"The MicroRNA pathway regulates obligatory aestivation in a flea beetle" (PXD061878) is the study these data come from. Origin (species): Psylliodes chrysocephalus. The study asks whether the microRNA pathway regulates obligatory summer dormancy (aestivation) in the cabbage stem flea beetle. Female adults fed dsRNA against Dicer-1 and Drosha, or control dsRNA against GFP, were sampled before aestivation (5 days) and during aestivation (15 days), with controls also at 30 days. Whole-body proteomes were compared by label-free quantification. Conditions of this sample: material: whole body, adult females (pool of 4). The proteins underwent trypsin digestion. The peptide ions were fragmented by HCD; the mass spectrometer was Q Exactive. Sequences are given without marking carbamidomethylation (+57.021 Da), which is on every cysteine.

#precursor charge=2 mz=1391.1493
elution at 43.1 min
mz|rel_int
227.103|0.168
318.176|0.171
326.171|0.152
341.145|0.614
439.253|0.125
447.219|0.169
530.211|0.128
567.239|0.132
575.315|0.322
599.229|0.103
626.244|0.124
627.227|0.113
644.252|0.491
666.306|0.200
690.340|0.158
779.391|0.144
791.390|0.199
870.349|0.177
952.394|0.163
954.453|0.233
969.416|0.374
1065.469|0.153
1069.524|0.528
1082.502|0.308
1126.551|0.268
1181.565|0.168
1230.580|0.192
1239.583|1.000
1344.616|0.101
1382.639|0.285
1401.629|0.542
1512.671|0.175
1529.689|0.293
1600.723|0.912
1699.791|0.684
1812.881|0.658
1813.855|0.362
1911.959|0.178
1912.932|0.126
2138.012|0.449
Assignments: y3 = 318.18 | y4 = 447.22 | y5 = 575.32 | y6 = 690.34 | y7 = 791.39 | y8 = 954.45 | y11 = 1344.62 | y12 = 1401.63 | y13 = 1529.69 | y14 = 1600.72 | y15 = 1699.79 | y16 = 1812.88 | y17 = 1911.96 | y19++ = 1069.52 | y20++ = 1126.55 | y22++ = 1239.58 | b5 = 530.21 | b6 = 644.25 | b8 = 870.35 | b9 = 969.42 | b10 = 1082.50 | b11 = 1181.57 | y13-NH3 = 1512.67 | b6-H2O = 626.24 | b6-NH3 = 627.23 | b9-NH3 = 952.39 | b10-NH3 = 1065.47 | precursor-NH3++ = 1382.64 | int PE = 227.10 | int PEV = 326.17 | int PEN = 341.15 | int PEVI = 439.25 | int PENPE = 567.24 | int PENPEV = 666.31
Putative peptide: TSDPENPEVIVAQGNFEYTDKEGNK
Confidence: 0.99
Elemental formula: C119H181N31O46 | Calculated mass: 2780.2777 Da | Mass error: +2.3 ppm | Matched intensity: 88% | Backbone bonds with an ion: 16 of 24